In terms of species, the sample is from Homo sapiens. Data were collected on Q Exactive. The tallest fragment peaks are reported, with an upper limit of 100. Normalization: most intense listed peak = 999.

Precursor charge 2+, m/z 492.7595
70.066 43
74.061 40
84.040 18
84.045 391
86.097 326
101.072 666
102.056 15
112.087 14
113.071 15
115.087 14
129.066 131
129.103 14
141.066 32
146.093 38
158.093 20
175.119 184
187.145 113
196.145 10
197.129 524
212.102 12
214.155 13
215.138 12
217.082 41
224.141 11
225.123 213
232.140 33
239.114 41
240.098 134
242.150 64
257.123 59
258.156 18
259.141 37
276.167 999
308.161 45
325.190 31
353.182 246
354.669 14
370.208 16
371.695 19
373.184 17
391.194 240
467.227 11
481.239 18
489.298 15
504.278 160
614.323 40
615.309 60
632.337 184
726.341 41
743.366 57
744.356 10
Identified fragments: 175.12 -> y1, 276.17 -> y2, 504.28 -> y4, 632.34 -> y5, 240.10 -> b2, 353.18 -> b3, 481.24 -> b4, 158.09 -> y1-NH3, 258.16 -> y2-H2O, 259.14 -> y2-NH3, 614.32 -> y5-H2O, 615.31 -> y5-NH3, 308.16 -> y5-NH3(2+), 84.05 -> a1, 212.10 -> a2, 325.19 -> a3, 187.15 -> internal-IT-CO, 197.13 -> internal-IT-H2O, 214.16 -> internal-QL-CO, 215.14 -> internal-IT, 242.15 -> internal-QL, 370.21 -> internal-QLQ, 74.06 -> imm(T), 86.10 -> imm(L/I), 101.07 -> imm(Q), 112.09 -> imm(R-NH3)
Best hit: [-17.0265]-QQLQDITR - 80% / [-17.0265]-QQLQIDTR - 20%
Two adjacent residues could be the other way round.